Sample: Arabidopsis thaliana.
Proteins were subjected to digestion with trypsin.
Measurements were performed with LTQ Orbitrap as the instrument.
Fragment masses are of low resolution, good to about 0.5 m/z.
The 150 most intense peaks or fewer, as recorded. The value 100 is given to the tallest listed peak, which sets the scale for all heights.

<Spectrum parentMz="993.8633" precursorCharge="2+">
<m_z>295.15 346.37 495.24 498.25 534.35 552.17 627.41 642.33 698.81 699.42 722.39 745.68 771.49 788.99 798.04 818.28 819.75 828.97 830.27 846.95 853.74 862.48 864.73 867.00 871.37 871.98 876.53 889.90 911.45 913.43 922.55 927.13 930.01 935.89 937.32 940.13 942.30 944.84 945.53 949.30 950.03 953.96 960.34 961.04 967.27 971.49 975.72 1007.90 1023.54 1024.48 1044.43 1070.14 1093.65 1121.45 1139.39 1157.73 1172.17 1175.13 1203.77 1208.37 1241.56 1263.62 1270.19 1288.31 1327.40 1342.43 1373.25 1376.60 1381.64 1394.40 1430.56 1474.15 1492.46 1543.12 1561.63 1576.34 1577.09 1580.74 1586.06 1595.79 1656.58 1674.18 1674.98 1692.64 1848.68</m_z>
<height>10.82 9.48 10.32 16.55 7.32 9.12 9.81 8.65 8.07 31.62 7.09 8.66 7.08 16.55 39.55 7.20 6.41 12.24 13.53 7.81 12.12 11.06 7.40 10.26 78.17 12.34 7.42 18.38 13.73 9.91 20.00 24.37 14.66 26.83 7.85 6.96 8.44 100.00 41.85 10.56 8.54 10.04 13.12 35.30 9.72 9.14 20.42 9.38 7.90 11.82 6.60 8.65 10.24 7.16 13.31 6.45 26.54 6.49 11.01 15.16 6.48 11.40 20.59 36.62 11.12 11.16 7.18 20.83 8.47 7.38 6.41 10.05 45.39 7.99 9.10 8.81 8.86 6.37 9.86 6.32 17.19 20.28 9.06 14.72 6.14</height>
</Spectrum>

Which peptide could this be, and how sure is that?
EEKEES(ph)DDDMGFSLFE
Assignment confidence: 0.99

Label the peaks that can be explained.
y_2 at 295.15 | y_4 at 495.24 | y_5 at 642.33 | y_6 at 699.42 | y_7 at 830.27 | y_11 at 1342.43 | y_14^2 at 864.73 | b_7 at 927.13 | b_10 at 1288.31 | b_12 at 1492.46 | b_14 at 1692.64 | b_14^2 at 846.95 | b_4-18 at 498.25 | b_5-18 at 627.41 | b_9-18 at 1139.39 | b_11-18 at 1327.40 | b_12-98 at 1394.40 | b_13-18 at 1561.63 | b_14-98^2 at 798.04 | b_15-98^2 at 871.37 | prec-98^2 at 944.84